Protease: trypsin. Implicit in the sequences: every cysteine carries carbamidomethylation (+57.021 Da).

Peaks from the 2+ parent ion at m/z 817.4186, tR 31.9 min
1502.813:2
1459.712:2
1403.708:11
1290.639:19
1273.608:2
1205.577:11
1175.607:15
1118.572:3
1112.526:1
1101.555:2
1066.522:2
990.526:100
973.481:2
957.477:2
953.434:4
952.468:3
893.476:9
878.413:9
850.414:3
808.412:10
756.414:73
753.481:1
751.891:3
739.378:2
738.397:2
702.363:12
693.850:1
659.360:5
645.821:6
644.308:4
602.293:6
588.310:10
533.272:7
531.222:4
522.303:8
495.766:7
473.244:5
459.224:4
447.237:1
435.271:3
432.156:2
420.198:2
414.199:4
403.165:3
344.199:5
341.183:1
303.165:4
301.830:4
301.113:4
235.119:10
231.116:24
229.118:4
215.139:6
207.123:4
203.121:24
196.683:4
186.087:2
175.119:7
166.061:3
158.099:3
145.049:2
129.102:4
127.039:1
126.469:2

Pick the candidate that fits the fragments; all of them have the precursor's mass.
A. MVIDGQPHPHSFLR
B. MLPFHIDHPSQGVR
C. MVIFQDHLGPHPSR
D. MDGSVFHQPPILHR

A fits best. The b and y ions that match come to 24 for A, 4 for B, 10 for C and 4 for D.

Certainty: very high
Annotated peaks: 175.119 = y1; 186.087 = int GQ; 203.121 = a2; 207.123 = int PH-CO; 229.118 = int ID; 231.116 = b2; 235.119 = int PH; 301.113 = int DGQ; 344.199 = b3; 414.199 = int IDGQ; 420.198 = int GQPH; 435.271 = y3; 447.237 = y7++; 459.224 = b4; 495.766 = y8++; 522.303 = y4; 588.310 = y10++; 644.308 = b6; 645.821 = y11++; 659.360 = y5; 693.850 = y12-NH3++; 702.363 = y12++; 738.397 = y6-H2O; 739.378 = y6-NH3; 751.891 = y13++; 756.414 = y6; 808.412 = parent-H2O++; 878.413 = b8; 893.476 = y7; 990.526 = y8; 1101.555 = y9-NH3; 1112.526 = b10; 1118.572 = y9; 1175.607 = y10; 1273.608 = y11-NH3; 1290.639 = y11; 1403.708 = y12; 1459.712 = b13